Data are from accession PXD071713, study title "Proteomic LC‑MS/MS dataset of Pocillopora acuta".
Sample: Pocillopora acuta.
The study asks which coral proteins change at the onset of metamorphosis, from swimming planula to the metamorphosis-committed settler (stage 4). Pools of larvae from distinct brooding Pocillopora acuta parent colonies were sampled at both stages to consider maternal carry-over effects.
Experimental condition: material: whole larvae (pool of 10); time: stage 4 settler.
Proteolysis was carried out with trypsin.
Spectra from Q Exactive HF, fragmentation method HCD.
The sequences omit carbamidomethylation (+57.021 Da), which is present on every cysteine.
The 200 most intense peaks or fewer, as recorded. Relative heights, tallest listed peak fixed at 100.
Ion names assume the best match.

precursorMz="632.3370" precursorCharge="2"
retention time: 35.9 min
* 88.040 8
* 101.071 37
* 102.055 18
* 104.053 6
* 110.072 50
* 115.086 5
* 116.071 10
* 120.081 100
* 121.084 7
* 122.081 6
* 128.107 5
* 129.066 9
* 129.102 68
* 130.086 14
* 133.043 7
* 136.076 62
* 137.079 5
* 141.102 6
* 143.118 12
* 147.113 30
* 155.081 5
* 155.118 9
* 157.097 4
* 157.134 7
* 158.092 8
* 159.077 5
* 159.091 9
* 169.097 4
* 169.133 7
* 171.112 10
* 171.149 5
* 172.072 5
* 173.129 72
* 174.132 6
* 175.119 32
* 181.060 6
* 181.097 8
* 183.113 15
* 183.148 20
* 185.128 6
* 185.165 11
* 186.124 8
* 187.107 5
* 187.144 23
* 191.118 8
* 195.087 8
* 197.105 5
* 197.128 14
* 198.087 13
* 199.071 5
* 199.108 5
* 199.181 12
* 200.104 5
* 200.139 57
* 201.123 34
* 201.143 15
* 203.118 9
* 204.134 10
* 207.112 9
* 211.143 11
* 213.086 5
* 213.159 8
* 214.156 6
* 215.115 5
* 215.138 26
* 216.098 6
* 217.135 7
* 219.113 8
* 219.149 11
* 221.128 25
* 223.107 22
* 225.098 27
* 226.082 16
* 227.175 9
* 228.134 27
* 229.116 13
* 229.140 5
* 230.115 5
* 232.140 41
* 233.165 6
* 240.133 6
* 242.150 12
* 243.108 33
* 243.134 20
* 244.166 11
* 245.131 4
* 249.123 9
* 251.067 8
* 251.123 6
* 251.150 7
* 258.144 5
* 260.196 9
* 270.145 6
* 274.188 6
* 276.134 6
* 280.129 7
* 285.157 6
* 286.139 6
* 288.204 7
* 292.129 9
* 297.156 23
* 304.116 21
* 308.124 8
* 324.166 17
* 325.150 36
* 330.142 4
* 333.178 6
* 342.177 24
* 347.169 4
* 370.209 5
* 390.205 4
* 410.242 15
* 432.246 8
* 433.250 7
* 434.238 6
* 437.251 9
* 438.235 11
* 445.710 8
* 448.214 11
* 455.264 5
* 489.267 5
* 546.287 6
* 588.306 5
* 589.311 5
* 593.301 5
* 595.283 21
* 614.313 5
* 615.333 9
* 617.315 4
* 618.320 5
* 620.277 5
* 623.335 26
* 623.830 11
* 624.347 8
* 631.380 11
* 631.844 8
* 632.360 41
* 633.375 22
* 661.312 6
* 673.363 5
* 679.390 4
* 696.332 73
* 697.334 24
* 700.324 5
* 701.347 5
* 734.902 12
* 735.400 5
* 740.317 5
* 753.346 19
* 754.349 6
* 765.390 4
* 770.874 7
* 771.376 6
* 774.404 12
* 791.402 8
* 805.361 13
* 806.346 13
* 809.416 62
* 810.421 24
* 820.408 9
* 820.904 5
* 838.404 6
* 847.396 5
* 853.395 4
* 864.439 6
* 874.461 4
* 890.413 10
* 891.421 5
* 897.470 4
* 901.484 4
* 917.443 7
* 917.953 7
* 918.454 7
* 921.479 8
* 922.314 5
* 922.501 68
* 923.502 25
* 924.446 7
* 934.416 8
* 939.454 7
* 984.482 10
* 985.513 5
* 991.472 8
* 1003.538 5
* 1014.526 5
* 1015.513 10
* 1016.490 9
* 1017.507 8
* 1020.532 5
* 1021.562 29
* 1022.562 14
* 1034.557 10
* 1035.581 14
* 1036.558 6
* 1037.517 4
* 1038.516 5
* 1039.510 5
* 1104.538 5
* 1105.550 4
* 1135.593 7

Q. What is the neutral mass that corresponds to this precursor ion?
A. Subtract 1.00728 from the m/z and multiply the result by 2: 1262.659 Da.

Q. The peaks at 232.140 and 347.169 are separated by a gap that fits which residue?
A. The interval measures 115.029 and matches aspartate (D), residue mass 115.027.

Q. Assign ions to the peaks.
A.
imm. F 120.081
y6 696.332
y8 922.501
y7 809.416
y2 232.140
a1 101.071
b3-NH3 325.150
b2 243.108
y1 175.119
y9 1021.562
b2-H2O 225.098
p-H2O++ 623.335
y8 M+1 923.502
y6 M+1 697.334
b3 342.177
y7 M+1 810.421
y5 595.283
b3-H2O 324.166
b2-NH3 226.082
y9 M+1 1022.562
b4-NH3 438.235
y4 448.214
b9-NH3 1015.513
b4-H2O 437.251
imm. D 88.040
y1-NH3 158.092
y7-H2O 791.402
imm. F M+1 121.084
a2 215.115
b9-H2O 1014.526
b4 455.264
y3 347.169
y3-NH3 330.142

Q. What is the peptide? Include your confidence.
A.
1. QNVLLTFTDGR - high

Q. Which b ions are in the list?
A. b2, b3 and b4.